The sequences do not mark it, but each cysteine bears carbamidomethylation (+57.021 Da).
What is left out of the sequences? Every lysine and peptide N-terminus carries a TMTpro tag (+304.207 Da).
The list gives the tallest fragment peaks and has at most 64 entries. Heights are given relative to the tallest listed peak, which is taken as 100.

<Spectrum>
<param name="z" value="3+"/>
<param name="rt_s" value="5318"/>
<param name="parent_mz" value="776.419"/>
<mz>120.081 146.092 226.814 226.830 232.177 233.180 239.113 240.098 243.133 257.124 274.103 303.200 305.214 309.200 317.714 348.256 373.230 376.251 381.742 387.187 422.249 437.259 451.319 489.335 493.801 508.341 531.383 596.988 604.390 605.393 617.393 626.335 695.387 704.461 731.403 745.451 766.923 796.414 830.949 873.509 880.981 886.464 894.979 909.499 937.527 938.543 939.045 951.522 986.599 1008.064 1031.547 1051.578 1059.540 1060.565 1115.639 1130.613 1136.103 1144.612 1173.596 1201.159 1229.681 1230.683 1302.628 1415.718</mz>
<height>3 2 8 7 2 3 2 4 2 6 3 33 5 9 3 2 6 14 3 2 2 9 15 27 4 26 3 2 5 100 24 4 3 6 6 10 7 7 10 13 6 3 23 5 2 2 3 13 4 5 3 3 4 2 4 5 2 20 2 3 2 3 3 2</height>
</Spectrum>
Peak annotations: immonium F (120.081) | whole tag (305.214) | y1 (451.319) | y3 (695.387) | b4 (796.414) | b5 (909.499)
Putative IDs: {"VNYDIFQLTSFDEK": "fairly high, 90%"}
PTMs: only the fixed ones | Share of listed intensity explained: 7% | Bonds covered: 4 of 13 | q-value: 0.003 | Neutral mass: 2326.235 Da | Order not shown by the fragments: V1-D4, F6-F11, D12-E13

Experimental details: Proteolysis was carried out with trypsin. The mass spectrometer used for acquisition was Orbitrap Fusion Lumos.